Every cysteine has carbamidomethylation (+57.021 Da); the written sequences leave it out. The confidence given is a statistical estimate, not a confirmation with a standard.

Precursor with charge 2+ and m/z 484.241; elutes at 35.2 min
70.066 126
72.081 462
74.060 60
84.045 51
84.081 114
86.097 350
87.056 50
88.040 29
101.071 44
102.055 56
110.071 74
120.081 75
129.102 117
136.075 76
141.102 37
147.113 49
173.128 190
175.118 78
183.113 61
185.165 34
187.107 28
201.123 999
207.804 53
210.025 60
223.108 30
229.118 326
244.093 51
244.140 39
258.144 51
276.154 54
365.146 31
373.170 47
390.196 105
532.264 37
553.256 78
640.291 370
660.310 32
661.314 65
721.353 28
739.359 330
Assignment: DLVSYNEK - very strong
Mods: none | Chemical formula: C42H66N10O16 | Calculated monoisotopic mass: 966.4658 Da | Explained intensity: 78% | Backbone bonds with an ion: 6 of 7 | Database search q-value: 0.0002 | Observed mass: 966.467 Da | Order not fixed by the main ion series: D1-L2
Explained peaks:
V immonium	72.081
E-H2O immonium	84.045
K-NH3 immonium	84.081
L/I immonium	86.097
N immonium	87.056
a_1	88.040
E immonium	102.055
y_1-H2O	129.102
Y immonium	136.075
y_1	147.113
internal VS	187.107
a_2	201.123
b_2	229.118
internal NE	244.093
y_2-H2O	258.144
y_2	276.154
internal SYN	365.146
y_3-NH3	373.170
y_3	390.196
y_4	553.256
y_5	640.291
y_6-H2O	721.353
y_6	739.359

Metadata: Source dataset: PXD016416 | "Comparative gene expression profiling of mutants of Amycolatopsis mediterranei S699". Sample: Amycolatopsis mediterranei S699. Proteome profiling compares wild type Amycolatopsis mediterranei S699 with the mutant DCO#34, which produces 24-desmethylrifamycin B, at 42 h and 96 h of growth to study how rifamycin and its analog are made. A strain that does not produce the analog serves as negative control. The sample: material: cells. Proteins were subjected to digestion with trypsin. Tandem mass spectra were obtained on Q Exactive.